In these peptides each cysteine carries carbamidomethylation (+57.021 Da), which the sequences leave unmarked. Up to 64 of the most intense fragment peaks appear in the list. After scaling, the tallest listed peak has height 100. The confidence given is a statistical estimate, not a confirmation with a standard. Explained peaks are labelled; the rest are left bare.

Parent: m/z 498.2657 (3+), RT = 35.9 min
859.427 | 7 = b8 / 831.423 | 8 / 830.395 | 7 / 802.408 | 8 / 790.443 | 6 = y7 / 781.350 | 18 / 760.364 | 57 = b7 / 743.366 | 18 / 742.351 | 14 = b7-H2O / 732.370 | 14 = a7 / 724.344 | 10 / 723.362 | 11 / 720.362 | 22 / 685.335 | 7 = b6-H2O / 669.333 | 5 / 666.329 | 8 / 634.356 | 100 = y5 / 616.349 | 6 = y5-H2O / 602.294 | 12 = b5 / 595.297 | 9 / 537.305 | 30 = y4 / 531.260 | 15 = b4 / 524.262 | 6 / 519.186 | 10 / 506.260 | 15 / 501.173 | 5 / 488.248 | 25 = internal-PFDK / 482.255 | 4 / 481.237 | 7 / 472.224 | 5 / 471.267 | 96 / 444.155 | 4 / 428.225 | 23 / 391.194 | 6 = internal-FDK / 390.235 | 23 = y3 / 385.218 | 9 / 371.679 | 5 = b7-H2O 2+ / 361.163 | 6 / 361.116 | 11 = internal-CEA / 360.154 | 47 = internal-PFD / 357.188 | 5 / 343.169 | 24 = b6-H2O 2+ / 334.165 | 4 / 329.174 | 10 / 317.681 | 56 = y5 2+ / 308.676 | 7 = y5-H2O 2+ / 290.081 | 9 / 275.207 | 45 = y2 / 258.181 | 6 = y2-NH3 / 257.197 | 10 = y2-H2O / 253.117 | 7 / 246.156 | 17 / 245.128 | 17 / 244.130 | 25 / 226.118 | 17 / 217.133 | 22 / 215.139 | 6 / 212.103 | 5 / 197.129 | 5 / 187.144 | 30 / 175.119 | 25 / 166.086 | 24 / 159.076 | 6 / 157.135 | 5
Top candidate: KICEATGVPFDKK
Confidence in the match: 99%
Alternatives: none found
Calculated mass: 1491.7756 Da; Error: -0.2 ppm; Intensity explained: 49%; Species: Cupriavidus metallidurans; Neutral mass: 1491.775 Da; Residues the ladder does not order: K1-E4

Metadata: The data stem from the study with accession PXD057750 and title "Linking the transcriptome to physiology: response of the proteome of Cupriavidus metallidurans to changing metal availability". This sample is of Cupriavidus metallidurans CH34 origin. The protease used was trypsin. MS/MS on Orbitrap Exploris 480, fragmentation by HCD.